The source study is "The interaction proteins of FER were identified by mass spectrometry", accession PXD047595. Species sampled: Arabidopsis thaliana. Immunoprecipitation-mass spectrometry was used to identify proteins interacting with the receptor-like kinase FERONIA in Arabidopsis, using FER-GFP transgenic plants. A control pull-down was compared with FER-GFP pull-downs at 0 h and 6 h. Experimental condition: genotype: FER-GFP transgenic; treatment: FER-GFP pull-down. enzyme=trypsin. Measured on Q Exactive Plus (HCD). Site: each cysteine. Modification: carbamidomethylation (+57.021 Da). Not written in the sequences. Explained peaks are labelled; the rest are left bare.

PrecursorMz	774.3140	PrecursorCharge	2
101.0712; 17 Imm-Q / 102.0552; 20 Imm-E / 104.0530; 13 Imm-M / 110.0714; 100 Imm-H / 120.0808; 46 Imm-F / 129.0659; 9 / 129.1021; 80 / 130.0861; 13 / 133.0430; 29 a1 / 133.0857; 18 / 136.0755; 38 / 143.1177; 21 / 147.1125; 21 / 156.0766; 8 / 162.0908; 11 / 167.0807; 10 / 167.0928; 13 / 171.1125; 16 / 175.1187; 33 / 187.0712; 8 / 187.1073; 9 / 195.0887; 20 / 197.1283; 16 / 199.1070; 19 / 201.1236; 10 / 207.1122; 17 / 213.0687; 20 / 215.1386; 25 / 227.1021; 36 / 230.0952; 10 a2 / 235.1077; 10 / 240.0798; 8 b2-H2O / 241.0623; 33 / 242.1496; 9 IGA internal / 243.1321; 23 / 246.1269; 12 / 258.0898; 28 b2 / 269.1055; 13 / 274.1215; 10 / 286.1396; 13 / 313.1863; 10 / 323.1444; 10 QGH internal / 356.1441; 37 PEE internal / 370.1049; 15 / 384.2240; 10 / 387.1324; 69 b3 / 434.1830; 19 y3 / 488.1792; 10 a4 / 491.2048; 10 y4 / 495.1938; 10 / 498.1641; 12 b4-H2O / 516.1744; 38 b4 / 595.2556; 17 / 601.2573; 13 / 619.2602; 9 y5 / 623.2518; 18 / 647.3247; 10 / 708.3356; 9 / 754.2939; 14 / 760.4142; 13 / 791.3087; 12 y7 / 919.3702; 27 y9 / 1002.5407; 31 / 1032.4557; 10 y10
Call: CPEEIGAGDQGHMF [very strong, 99%]
Mods: only the fixed ones
Intensity explained: 42%
Bonds covered: 8 of 13
From protein: S-adenosylmethionine synthase 1 (SAM1, P23686)
Taxon: Arabidopsis thaliana
Cleavage: one end was not made by the enzyme
Residues whose order the peaks leave open: C1-P2, G6-A7, G8-D9, H12-F14